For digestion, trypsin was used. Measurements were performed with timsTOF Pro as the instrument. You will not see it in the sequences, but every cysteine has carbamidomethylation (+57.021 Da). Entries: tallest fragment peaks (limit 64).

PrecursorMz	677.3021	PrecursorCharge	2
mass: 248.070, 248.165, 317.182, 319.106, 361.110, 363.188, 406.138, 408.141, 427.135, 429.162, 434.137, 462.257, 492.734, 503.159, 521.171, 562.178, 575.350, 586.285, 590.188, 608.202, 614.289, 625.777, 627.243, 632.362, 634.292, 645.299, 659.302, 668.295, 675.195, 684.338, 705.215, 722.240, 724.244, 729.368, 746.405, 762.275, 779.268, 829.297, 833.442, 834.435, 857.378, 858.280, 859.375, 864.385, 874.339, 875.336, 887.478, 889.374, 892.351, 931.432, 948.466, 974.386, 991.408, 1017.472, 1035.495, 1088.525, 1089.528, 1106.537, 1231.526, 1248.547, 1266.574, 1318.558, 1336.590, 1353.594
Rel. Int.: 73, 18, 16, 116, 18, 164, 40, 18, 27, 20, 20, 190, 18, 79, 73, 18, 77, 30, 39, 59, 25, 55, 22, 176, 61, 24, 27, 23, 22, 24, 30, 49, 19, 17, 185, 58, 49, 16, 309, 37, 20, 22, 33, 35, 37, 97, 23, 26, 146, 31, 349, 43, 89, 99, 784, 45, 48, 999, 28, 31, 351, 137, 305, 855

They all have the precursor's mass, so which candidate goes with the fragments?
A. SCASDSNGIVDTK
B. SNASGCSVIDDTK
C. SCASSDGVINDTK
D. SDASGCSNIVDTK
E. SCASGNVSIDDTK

The peptide is SCASDSNGIVDTK (A). Matched b and y ions stand at 20 for A, 4 for B, 12 for C, 8 for D and 10 for E.

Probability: 0.99
Fragment annotation:
1106.54: y11
1353.59: precursor
1035.50: y10
1266.57: y12
948.47: y9
833.44: y8
462.26: y4
746.41: y7
632.36: y6
363.19: y3
892.35: b9
319.11: b3
1017.47: y10-H2O
875.34: b9-NH3
991.41: b10
503.16: b5-H2O
575.35: y5
521.17: b5
248.07: b2
608.20: b6
779.27: b8
722.24: b7
1089.53: y11-H2O 13C
1088.53: y11-H2O
974.39: b10-NH3
406.14: b4
590.19: b6-H2O
874.34: b9-H2O
1248.55: y12-H2O
931.43: y9-NH3
705.22: b7-NH3
668.30: precursor-H2O++
434.14: internal CASD
248.17: y2
729.37: y7-NH3